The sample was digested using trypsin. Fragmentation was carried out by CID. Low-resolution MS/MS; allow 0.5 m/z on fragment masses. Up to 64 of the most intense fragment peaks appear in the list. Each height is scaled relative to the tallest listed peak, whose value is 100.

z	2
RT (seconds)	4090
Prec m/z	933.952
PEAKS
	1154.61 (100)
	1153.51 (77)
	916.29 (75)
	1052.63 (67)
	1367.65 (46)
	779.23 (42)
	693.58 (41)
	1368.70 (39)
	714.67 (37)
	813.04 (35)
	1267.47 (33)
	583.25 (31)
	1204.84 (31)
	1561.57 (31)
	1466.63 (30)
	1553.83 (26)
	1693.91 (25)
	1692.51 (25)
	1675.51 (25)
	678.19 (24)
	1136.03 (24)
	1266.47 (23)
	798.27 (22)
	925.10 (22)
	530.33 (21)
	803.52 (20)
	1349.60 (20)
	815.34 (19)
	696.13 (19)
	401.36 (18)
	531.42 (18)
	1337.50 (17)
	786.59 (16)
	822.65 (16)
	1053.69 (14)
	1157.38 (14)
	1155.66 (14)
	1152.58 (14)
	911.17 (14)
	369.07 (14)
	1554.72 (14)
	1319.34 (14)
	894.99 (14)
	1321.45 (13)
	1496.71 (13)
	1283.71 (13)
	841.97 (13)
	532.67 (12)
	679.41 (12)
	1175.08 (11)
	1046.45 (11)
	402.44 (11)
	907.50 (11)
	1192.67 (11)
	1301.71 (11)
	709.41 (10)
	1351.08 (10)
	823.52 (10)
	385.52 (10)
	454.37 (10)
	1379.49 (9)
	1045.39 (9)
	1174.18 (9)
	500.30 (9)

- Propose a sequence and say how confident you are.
  ELAGETLTDDEYELIR
Confidence in the match: confident
Close rivals: -

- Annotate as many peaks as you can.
  y(9) 1153.51; y(8) 1052.63; y(11) 1367.65; y(5) 693.58; y(11) M+1 1368.70; y(14)++ 813.04; b(6)-H2O 583.25; b(14)-H2O 1561.57; b(13) 1466.63; y(13) 1553.83; y(10) 1266.47; precursor-H2O++ 925.10; y(4) 530.33; y(11)-H2O 1349.60; b(8) 815.34; y(3) 401.36; b(12) 1337.50; y(6) 822.65; y(8) M+1 1053.69; y(13) M+1 1554.72; y(12) 1496.71; y(6) M+1 823.52; b(10) 1045.39; b(5) 500.30